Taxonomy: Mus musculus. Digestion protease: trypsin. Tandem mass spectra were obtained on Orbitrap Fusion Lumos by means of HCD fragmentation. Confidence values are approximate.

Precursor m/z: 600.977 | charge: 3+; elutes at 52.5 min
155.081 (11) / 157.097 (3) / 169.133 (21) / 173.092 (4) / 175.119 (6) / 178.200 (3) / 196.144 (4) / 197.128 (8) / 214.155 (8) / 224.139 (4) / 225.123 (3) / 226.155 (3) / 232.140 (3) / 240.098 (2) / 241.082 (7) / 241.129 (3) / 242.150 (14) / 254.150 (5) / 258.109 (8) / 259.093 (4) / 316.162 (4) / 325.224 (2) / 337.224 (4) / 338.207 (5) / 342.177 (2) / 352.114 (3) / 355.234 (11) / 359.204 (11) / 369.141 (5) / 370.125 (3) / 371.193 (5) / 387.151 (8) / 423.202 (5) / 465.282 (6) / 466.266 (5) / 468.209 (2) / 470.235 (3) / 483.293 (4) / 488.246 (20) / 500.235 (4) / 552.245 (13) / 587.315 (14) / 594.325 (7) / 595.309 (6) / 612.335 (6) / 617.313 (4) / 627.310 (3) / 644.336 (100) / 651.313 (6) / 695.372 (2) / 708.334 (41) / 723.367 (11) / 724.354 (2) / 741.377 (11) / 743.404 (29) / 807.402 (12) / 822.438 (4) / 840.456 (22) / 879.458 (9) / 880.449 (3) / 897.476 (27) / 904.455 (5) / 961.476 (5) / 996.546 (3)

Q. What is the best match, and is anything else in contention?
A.
#1 QLLQEEVGPVGVETM(+15.99)R (prob. 0.99)

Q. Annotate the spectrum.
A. y6-CH4SO (644.336) | y6 (708.334) | y7-CH4SO (743.404) | b8 (897.476) | y8-CH4SO (840.456) | int. PV-CO (169.133) | y4-CH4SO (488.246) | b2 (242.150) | y5-CH4SO (587.315) | y4 (552.245) | y7 (807.402) | b6-H2O (723.367) | b3 (355.234) | int. GP (155.081) | b6 (741.377) | y3-CH4SO (359.204) | b8-H2O (879.458) | int. PV (197.128) | int. QEE (387.151) | a2 (214.155) | int. QE (258.109) | int. EE-H2O (241.082) | b5-H2O (594.325) | y1 (175.119) | y5 (651.313) | b5 (612.335) | b4-H2O (465.282) | y9 (961.476) | int. QEE-H2O (369.141) | int. VGP (254.150) | int. LQE (371.193) | b3-NH3 (338.207) | y8 (904.455) | b4-NH3 (466.266) | y3 (423.202) | int. LQEE (500.235) | b2-H2O (224.139) | b3-H2O (337.224) | int. EE (259.093) | b4 (483.293) | b7-H2O (822.438) | y10-CH4SO (996.546) | int. VG (157.097) | b2-NH3 (225.123) | int. QE-H2O (240.098) | b6-NH3 (724.354)

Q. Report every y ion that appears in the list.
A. y1, y3, y4, y5, y6, y7, y8 and y9.

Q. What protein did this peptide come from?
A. Probable D-lactate dehydrogenase, mitochondrial (Ldhd, Q7TNG8), residues 451 to 466.